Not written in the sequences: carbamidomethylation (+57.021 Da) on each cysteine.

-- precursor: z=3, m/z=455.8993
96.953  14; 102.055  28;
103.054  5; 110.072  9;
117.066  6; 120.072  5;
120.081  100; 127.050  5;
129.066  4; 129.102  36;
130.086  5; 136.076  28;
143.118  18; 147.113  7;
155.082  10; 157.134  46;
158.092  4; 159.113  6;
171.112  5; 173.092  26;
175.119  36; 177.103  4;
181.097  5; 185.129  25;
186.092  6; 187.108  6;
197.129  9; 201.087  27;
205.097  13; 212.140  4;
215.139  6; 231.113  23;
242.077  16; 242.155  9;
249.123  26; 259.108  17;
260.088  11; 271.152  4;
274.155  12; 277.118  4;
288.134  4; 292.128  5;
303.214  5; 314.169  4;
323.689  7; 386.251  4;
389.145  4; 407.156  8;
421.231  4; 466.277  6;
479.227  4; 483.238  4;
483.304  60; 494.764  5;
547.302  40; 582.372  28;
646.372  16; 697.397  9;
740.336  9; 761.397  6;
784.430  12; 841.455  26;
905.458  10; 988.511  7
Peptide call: IAEFGSDVPM(+15.99)KR
Confidence: 0.99
Molecular formula: C59H96N16O19S
Theoretical neutral mass: 1364.6758 Da
Share of listed intensity explained: 57%
Backbone bonds with an ion: 8 of 11
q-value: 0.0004
Stretches of unproven order: I1-A2, G5-S6, P9-M10
Identified fragments: imm. E = 102.06; imm. F = 120.08; a2+ = 157.13; y1-NH3+ = 158.09; y1+ = 175.12; b2+ = 185.13; internal-GSD-H2O = 242.08; y4-CH4SO++ = 242.16; internal-GSD = 260.09; y4++ = 274.16; internal-FGS = 292.13; y2+ = 303.21; b3+ = 314.17; y5++ = 323.69; y3-CH4SO+ = 386.25; internal-FGSD = 407.16; y4-CH4SO+ = 483.30; y4+ = 547.30; y5-CH4SO+ = 582.37; y5+ = 646.37; y6-CH4SO+ = 697.40; y6+ = 761.40; y7-CH4SO+ = 784.43; y8-CH4SO+ = 841.46; y8+ = 905.46

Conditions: Proteins were proteolysed with trypsin. The method of fragmentation was HCD.